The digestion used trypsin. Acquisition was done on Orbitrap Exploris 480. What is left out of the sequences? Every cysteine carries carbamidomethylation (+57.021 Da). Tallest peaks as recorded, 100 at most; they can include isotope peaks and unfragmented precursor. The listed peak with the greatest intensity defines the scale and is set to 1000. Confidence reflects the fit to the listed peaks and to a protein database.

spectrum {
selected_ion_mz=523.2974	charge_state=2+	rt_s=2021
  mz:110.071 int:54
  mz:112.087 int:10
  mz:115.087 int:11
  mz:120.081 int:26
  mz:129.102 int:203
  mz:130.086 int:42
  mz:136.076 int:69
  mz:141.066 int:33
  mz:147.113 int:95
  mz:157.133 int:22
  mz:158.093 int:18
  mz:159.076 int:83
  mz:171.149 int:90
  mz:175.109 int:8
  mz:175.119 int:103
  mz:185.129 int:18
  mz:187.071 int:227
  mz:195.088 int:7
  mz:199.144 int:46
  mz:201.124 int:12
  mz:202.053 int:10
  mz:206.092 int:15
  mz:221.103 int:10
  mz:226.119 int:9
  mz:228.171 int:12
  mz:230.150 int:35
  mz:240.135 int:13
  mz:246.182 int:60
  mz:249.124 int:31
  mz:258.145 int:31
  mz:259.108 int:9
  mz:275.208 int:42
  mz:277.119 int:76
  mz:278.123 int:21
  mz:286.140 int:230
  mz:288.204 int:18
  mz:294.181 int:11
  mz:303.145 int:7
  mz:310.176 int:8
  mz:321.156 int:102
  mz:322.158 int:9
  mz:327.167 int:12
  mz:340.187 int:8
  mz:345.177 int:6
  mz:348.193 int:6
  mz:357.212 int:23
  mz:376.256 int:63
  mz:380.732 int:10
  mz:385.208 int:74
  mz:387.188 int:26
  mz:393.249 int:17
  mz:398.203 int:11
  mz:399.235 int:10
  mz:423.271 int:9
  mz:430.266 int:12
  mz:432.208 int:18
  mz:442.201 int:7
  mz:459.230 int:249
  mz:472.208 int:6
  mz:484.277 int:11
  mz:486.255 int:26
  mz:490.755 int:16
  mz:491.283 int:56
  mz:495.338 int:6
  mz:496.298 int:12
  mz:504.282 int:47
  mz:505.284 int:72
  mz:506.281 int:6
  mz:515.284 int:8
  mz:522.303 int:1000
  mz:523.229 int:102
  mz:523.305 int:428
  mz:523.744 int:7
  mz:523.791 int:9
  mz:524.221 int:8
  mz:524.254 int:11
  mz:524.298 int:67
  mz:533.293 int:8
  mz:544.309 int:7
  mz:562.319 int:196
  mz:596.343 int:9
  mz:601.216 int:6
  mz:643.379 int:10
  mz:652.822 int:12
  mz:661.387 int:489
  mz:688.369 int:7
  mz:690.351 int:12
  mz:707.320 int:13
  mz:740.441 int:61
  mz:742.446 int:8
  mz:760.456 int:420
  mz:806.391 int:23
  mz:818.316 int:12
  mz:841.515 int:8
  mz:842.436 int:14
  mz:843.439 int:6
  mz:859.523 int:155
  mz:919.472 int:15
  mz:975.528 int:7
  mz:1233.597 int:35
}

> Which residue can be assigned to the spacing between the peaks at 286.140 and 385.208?
The gap comes to 99.068. The residue that fits is valine (V), residue mass 99.068.

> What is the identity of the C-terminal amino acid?
K, that is, lysine.

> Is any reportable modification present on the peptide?
None to report.

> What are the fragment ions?
661.387 (y6), 760.456 (y7), 286.140 (b3), 187.071 (b2), 129.102 (y1-18), 562.319 (y5), 859.523 (y8), 147.113 (y1), 171.149 (internal VV-28), 159.076 (a2), 385.208 (b4), 376.256 (y3), 491.283 (y4), 199.144 (internal VV), 130.086 (y1-17), 275.208 (y2), 230.150 (internal TK), 258.145 (a3), 387.188 (internal VADT), 357.212 (a4), 327.167 (internal DTK-18), 430.266 (y8^2), 484.277 (b5), 380.732 (y7^2), 643.379 (y6-18), 742.446 (y7-18), 841.515 (y8-18), 544.309 (y5-18), 345.177 (internal DTK)

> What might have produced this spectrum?
1) GEVVVADTKK - 0.99

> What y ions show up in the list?
y1, y2, y3, y4, y5, y6, y7 and y8.

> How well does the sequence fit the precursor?
With a calculated m/z of 523.2980, the error comes to -1.2 ppm.